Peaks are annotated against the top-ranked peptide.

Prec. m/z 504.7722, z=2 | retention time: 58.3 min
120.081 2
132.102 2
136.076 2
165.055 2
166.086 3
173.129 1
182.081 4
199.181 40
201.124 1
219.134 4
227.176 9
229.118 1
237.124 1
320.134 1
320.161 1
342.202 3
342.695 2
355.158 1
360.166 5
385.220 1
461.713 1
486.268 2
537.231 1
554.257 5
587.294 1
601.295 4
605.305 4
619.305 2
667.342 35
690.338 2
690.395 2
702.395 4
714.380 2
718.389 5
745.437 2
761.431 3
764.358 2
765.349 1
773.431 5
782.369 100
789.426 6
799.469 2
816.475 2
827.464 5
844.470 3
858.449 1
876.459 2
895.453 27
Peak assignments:
782.37	y6
199.18	a2
667.34	y5
895.45	y7
227.18	b2
554.26	y4
827.46	b7
182.08	y1
342.20	b3
136.08	immonium Y
764.36	y6-H2O
486.27	internal-IRSE
799.47	a7
765.35	y6-NH3
201.12	internal-LD-CO
385.22	internal-DIR
229.12	internal-LD
537.23	y4-NH3
Call: LLDIRSEY
Certainty: 0.99
Formula: C45H73N11O15; Calculated mass: 1007.5288 Da; Precursor mass error: +1.1 ppm; Bond coverage: 5 of 7; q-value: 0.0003; From protein: Annexin A11 (ANXA11, P50995); Protein's organism: Homo sapiens; Measured neutral mass: 1007.530 Da; Residues the ladder does not order: R5-E7

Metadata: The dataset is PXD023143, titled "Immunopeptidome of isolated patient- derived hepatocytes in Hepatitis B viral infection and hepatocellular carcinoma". Taxon: Homo sapiens. Experimental condition: extract: HLA-I bound peptides (immunoprecipitation). The peptides were analyzed without enzymatic digestion. Precursors were fragmented using HCD; instrument: Orbitrap Fusion Lumos.